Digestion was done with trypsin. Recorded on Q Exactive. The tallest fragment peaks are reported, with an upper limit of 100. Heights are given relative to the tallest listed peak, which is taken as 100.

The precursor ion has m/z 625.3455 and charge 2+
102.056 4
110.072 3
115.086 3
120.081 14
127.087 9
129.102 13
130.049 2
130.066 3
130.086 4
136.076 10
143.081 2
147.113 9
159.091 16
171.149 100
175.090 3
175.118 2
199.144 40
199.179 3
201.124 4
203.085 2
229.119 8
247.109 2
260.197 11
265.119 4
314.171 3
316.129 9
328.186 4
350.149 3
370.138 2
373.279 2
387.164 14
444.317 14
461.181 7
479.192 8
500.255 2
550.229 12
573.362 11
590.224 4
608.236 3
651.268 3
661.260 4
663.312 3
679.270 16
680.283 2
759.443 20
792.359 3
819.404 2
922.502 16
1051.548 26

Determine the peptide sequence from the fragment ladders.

The precursor has m/z 625.3455 and charge 2+, which gives a neutral mass of 1248.676 Da.

y series, C-terminal residue first, counted from water plus a proton (19.018):
y1 147.113: +128.095 = K
y2 260.197: +113.084 = L/I
y3 373.279: +113.082 = L/I
y4 444.317: +71.038 = A
y5 573.362: +129.045 = E
y6 759.443: +186.081 = W
y7 922.502: +163.059 = Y
y8 1051.548: +129.046 = E
Final y -> MH+: 198.14 = a gap consistent with V + V

Series: b; read from: N-terminus; start: a proton (1.007):
b2 199.144: +198.137 = a gap consistent with V + V
b3 328.186: +129.042 = E

These singly charged ions give only part of the sequence: (198.137 Da)EYWEALLK. Each L may be isoleucine.

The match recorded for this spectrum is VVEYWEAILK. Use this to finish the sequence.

VV weighs 198.137, for the gap of 198.137.
Total: 1248.675 Da calculated, 1248.676 Da from the precursor.

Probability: 0.99
Peak identities: y1 at 147.113, y2 at 260.197, y3 at 373.279, y4 at 444.317, y5 at 573.362, y6 at 759.443, y7 at 922.502, y8 at 1051.548, b2 at 199.144, b3 at 328.186, y1-H2O at 129.102, y1-NH3 at 130.086, a2 at 171.149, int. VE-CO at 201.124, int. VE at 229.119, int. EAI at 314.171, int. WE at 316.129, int. YW at 350.149, int. WEA at 387.164, int. EYW-H2O at 461.181, int. EYW at 479.192, int. YWEA at 550.229, int. EYWE at 608.236, imm. E at 102.056, imm. Y at 136.076, imm. W at 159.091